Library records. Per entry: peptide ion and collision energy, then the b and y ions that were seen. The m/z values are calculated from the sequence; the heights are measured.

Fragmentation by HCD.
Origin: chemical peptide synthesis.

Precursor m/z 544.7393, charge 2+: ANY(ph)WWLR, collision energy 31
#1 175.119 : 62 (y1)
#2 186.087 : 42 (b2)
#3 288.203 : 56 (y2)
#4 429.117 : 48 (b3)
#5 474.282 : 92 (y3)
#6 509.221 : 11 (y6++)
#7 615.196 : 6 (b4)
#8 660.362 : 88 (y4)
#9 801.276 : 3 (b5)
#10 903.391 : 100 (y5)
#11 1017.434 : 16 (y6)

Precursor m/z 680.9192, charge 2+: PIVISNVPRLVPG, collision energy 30
#1 173.092 : 57 (y2)
#2 211.144 : 100 (b2)
#3 272.160 : 2 (y3)
#4 310.213 : 84 (b3)
#5 423.297 : 13 (b4)
#6 488.801 : 8 (b9++)
#7 510.329 : 5 (b5)
#8 541.346 : 2 (y5)
#9 545.343 : 30 (b10++)
#10 594.877 : 17 (b11++)
#11 624.372 : 3 (b6)
#12 638.398 : 31 (y6)
#13 723.440 : 5 (b7)
#14 737.467 : 9 (y7)
#15 851.510 : 22 (y8)
#16 938.542 : 66 (y9)
#17 976.594 : 1 (b9)
#18 1051.626 : 53 (y10)
#19 1089.678 : 4 (b10)
#20 1150.694 : 57 (y11)
#21 1188.746 : 24 (b11)
#22 1263.778 : 4 (y12)

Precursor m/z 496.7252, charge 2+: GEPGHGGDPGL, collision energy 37
#1 132.102 : 74 (y1)
#2 187.071 : 45 (b2)
#3 189.123 : 20 (y2)
#4 284.124 : 2 (b3)
#5 286.176 : 100 (y3)
#6 341.146 : 3 (b4)
#7 401.203 : 4 (y4)
#8 403.693 : 10 (y9++)
#9 478.204 : 12 (b5)
#10 535.226 : 7 (b6)
#11 592.247 : 6 (b7)
#12 652.305 : 12 (y7)
#13 707.274 : 45 (b8)
#14 709.326 : 7 (y8)
#15 804.327 : 3 (b9)
#16 806.379 : 45 (y9)
#17 861.349 : 25 (b10)